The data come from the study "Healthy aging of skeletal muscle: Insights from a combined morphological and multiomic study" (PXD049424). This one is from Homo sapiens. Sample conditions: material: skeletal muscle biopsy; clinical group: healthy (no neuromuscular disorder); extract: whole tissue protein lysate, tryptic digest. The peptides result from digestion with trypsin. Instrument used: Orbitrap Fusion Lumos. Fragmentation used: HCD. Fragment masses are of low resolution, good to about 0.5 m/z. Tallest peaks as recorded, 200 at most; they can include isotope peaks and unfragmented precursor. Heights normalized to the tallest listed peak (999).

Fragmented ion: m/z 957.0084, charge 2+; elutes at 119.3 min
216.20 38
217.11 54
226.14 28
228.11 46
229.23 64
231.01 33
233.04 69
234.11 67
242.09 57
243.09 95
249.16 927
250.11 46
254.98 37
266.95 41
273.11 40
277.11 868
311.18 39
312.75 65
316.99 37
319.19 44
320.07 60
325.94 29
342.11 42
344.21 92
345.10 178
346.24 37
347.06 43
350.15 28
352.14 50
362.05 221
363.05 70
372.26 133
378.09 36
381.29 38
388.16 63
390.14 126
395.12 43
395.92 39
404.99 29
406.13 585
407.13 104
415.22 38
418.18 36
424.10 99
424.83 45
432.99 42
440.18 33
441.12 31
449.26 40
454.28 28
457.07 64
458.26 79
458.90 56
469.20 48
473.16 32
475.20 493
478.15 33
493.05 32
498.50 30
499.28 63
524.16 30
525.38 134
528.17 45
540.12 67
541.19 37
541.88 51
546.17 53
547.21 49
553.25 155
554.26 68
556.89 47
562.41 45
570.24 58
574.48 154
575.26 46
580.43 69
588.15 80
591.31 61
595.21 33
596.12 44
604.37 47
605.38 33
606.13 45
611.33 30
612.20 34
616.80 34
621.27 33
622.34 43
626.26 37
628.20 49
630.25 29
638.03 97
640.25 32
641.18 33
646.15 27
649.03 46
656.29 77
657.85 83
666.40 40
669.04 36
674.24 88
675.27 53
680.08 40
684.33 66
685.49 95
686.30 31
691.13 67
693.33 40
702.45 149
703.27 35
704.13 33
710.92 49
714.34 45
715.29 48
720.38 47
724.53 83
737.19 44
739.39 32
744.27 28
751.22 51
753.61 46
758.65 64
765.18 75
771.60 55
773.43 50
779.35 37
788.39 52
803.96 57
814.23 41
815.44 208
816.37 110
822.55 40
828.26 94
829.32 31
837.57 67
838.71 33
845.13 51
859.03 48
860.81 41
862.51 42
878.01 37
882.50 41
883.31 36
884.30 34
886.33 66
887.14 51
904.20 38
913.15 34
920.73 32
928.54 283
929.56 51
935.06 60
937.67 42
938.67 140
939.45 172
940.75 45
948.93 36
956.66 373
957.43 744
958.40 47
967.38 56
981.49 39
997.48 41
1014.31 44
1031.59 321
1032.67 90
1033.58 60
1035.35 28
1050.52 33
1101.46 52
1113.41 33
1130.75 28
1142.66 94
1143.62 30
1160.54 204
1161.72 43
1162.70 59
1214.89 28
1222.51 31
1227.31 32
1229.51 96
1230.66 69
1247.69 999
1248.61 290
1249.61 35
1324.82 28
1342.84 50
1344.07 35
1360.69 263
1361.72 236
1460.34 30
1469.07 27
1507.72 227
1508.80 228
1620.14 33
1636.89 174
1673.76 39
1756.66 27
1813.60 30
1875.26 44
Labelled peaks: 217.11 = y2-NH3 | 234.11 = y2 | 249.16 = a2 | 277.11 = b2 | 344.21 = y3-H2O | 345.10 = y3-NH3 | 362.05 = y3 | 363.05 = y3 iso1 | 378.09 = a3 | 388.16 = b3-H2O | 406.13 = b3 | 407.13 = b3 iso1 | 458.26 = y4-NH3 | 475.20 = y4 | 553.25 = b4 | 554.26 = b4 iso1 | 574.48 = y5 | 666.40 = b5 | 684.33 = y6-H2O | 702.45 = y6 | 703.27 = y6 iso1 | 815.44 = y7 | 816.37 = y7 iso1 | 928.54 = y8 | 929.56 = y8 iso1 | 967.38 = b8-H2O | 1031.59 = y9 | 1032.67 = y9 iso1 | 1142.66 = y10-H2O | 1160.54 = y10 | 1161.72 = y10 iso1 | 1247.69 = y11 | 1248.61 = y11 iso1 | 1360.69 = y12 | 1361.72 = y12 iso1 | 1507.72 = y13 | 1508.80 = y13 iso1 | 1636.89 = y14
Proposed peptide: YLEFISECIIQVLQSK (0.99)
Modified residues: none; Formula: C88H141N19O26S; Calculated monoisotopic mass: 1912.0016 Da; Error: +0.3 ppm; Explained intensity: 48%; Bond coverage: 13 of 15; Residues the ladder does not order: Y1-L2, S15-K16